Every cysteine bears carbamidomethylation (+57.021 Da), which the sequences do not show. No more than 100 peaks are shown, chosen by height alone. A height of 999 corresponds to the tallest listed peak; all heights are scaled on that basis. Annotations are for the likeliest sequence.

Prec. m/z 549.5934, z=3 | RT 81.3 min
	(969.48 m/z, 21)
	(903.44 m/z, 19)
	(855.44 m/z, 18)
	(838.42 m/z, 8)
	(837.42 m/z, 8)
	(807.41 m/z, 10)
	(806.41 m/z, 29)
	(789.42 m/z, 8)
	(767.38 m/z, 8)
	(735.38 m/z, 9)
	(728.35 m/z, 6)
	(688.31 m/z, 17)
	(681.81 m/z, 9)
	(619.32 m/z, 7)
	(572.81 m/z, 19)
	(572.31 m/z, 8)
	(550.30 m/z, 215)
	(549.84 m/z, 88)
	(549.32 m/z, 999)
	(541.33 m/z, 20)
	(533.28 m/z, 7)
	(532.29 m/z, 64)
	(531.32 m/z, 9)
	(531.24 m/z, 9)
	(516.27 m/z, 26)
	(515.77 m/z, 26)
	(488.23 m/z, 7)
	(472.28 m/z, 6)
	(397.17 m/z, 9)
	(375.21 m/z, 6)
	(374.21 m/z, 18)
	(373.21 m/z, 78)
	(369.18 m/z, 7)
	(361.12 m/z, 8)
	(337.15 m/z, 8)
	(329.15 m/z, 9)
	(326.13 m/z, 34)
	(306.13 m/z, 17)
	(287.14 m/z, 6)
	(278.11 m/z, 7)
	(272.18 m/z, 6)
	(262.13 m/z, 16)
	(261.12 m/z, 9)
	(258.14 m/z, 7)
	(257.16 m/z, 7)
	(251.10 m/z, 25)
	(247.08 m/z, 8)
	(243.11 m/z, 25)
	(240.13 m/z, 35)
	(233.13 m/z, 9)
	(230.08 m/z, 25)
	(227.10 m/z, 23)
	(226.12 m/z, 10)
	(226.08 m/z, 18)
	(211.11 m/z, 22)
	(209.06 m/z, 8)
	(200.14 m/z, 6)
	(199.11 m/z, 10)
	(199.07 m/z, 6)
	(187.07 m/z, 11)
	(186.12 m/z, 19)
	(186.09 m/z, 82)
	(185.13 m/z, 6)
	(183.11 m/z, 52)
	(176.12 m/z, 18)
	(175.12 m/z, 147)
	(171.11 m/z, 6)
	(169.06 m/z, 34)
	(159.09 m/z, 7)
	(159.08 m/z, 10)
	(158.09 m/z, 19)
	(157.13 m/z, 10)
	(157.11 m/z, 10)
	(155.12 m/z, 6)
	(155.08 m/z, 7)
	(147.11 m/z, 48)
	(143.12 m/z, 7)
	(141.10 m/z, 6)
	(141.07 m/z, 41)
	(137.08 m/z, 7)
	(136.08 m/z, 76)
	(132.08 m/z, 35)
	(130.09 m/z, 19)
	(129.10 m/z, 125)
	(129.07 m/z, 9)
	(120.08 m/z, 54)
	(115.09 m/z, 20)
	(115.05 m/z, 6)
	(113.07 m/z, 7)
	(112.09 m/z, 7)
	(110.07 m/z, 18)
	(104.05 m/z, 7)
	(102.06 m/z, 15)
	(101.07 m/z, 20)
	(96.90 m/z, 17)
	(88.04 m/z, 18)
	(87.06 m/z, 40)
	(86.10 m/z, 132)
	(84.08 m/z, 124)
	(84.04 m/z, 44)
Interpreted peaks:
147.11: y1 +K
373.21: y3 +PE
488.23: y4 +D
688.31: y6 +AE
903.44: y8 +SK
681.81: y12++
186.09: b2 +AN
129.10: y1-H2O
130.09: y1-NH3
258.14: y2-H2O
169.06: b2-NH3
158.09: a2
257.16: a3
84.04: imm. E-H2O
84.08: imm. K-NH3
87.06: imm. N
88.04: imm. D
102.06: imm. E
104.05: imm. M
374.21: y3 isotope
375.21: y3 2nd isotope
Possible peptides:
  ANVNDMVSKAEDPEK | high
PTMs: none | Molecular formula: C67H111N19O27S | Error: -2.0 ppm | Explained intensity: 21% | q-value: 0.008 | Order not shown by the fragments: A1-N2, N4-V7, S8-K9, A10-E11, P13-E14

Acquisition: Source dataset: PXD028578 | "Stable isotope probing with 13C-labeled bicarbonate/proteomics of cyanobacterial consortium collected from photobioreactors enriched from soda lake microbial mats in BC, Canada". organism=Phormidium sp. OSCR. Conditions of this sample: material: cell pellet; treatment: 13C-bicarbonate (2% 13C); setting: stirred photobioreactor, 16:8 h light:dark. Cleaved with trypsin. Run on Q Exactive, fragmented with HCD.